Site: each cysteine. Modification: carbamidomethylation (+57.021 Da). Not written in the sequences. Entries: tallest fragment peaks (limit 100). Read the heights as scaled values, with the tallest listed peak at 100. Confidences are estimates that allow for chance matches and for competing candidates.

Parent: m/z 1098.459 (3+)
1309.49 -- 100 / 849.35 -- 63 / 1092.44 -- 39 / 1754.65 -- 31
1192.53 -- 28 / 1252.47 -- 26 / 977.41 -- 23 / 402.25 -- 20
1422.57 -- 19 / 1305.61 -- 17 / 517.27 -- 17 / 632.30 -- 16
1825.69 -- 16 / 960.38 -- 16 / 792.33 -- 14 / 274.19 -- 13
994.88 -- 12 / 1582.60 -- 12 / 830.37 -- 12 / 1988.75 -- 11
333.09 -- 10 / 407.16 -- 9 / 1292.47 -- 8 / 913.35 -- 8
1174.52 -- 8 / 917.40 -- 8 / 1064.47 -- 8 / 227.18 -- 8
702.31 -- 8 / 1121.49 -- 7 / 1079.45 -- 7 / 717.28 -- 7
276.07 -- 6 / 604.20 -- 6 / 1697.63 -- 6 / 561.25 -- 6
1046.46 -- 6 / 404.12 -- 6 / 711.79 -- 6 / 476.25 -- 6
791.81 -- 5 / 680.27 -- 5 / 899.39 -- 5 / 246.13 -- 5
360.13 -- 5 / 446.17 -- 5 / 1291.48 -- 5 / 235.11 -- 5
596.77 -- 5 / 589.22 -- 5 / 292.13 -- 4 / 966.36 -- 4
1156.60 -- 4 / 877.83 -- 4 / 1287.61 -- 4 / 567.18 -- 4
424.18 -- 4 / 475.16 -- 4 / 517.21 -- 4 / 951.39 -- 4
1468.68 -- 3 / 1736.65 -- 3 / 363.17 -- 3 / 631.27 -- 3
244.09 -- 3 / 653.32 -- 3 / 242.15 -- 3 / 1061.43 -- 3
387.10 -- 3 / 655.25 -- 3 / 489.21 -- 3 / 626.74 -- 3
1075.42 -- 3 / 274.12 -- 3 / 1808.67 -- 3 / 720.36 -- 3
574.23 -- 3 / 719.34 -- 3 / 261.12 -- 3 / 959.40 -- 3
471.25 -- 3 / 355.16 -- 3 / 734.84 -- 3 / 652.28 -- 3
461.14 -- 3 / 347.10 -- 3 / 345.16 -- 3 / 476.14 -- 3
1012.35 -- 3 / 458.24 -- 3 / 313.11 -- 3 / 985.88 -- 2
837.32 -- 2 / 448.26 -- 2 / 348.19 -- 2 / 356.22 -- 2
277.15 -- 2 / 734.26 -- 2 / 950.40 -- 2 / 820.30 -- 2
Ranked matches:
1) IIEDCAQSFGAIYAGDCLGCDQGCDDQVR: 99%
Molecular formula: C133H205N39O51S4; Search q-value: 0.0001; Protein: Pleiotropic regulatory protein (degT, P74668); Position in protein: 154-182; Organism: Synechocystis sp.; Order taken from the database: V28-R29
Peak assignments: b2 227.18 | int(SF) 235.11 | int(GAI) 242.15 | int(DQ) 244.09 | int(CL-CO) 246.13 | int(CL) 274.12 | y2 274.19 | int(DC) 276.07 | int(IY) 277.15 | int(SFG) 292.13 | int(GDC) 333.09 | int(QSF-H2O) 345.16 | int(DCA) 347.10 | int(AIY) 348.19 | b3 356.22 | int(CAQ) 360.13 | int(QSF) 363.17 | y3 402.25 | int(CDQ) 404.12 | int(YAGD) 407.16 | int(GDCL) 446.17 | int(GCDQ) 461.14 | b4 471.25 | int(DCAQ) 475.16 | int(EDCA) 476.14 | y8(2+) 489.21 | y4 517.27 | y10(2+) 626.74 | b5 631.27 | y5 632.30 | y11(2+) 655.25 | b6 702.31 | y12(2+) 711.79 | y13(2+) 791.81 | y6 792.33 | b7 830.37 | y7 849.35 | y15(2+) 877.83 | b8-H2O 899.39 | y16(2+) 913.35 | b8 917.40 | y8-H2O 959.40 | y8-NH3 960.38 | y8 977.41 | y17-H2O(2+) 985.88 | y17(2+) 994.88 | b9-H2O 1046.46 | b9 1064.47 | y9-NH3 1075.42 | y9 1092.44 | b10 1121.49 | b11-H2O 1174.52 | b11 1192.53 | y10 1252.47 | b12-H2O 1287.61 | y11-H2O 1291.48 | y11-NH3 1292.47 | b12 1305.61 | y11 1309.49 | y12 1422.57 | b13 1468.68 | y13 1582.60 | y14 1697.63 | y15-H2O 1736.65 | y15 1754.65 | y16-NH3 1808.67 | y16 1825.69 | y17 1988.75

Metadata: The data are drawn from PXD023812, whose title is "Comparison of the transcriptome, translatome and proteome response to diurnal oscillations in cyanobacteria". Source organism: Synechocystis sp. PCC 6803 substr. GT-I. Conditions of this sample: strain: PCC 6803 substrain GT-I; material: cells; medium: BG-11; setting: turbidostat photobioreactor, artificial day-night light regime, 7% CO2. Protein digestion was performed with trypsin. Recorded with HCD fragmentation (instrument: Q Exactive HF).